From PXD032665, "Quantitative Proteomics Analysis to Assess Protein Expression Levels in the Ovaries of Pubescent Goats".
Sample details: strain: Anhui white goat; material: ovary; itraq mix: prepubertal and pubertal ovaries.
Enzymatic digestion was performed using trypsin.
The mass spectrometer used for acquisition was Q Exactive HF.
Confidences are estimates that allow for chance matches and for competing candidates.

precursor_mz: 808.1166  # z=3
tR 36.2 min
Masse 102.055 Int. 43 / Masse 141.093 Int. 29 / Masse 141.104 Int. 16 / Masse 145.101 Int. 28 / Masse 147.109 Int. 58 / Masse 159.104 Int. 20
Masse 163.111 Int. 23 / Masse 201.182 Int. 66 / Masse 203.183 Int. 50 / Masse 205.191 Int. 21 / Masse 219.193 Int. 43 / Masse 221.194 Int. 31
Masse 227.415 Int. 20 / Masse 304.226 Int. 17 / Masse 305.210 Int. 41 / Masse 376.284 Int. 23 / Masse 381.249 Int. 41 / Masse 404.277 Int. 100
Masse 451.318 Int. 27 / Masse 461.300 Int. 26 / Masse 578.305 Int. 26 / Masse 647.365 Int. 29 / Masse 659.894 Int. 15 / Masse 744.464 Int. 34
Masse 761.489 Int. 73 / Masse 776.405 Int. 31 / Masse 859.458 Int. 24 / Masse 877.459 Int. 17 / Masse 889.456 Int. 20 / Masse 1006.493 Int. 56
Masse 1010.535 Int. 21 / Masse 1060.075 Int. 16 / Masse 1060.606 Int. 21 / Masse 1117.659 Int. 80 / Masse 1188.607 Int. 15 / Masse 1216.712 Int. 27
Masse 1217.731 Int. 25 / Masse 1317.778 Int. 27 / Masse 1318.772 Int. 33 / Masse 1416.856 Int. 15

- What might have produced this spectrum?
  - [iTRAQ8plex]-VGGEETEVTVGGLEPGRK[iTRAQ8plex]: high

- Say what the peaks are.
  102.055 = imm. E | 305.210 = tag ion | 376.284 = a1 | 381.249 = y4^2 | 404.277 = b1 | 451.318 = y1 | 461.300 = b2 | 647.365 = b4 | 744.464 = y4-NH3 | 761.489 = y4 | 776.405 = b5 | 877.459 = b6 | 1006.493 = b7 | 1117.659 = y8 | 1188.607 = b9-H2O | 1216.712 = y9 | 1317.778 = y10 | 1318.772 = y10 13C | 1416.856 = y11

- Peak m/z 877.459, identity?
  For m/z 877.459, the assignment is b6: the first 6 residues (VGGEET), charge 1+.

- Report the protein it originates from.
  Fibronectin type-III domain-containing protein (A0A452FM33), residues 601 to 618.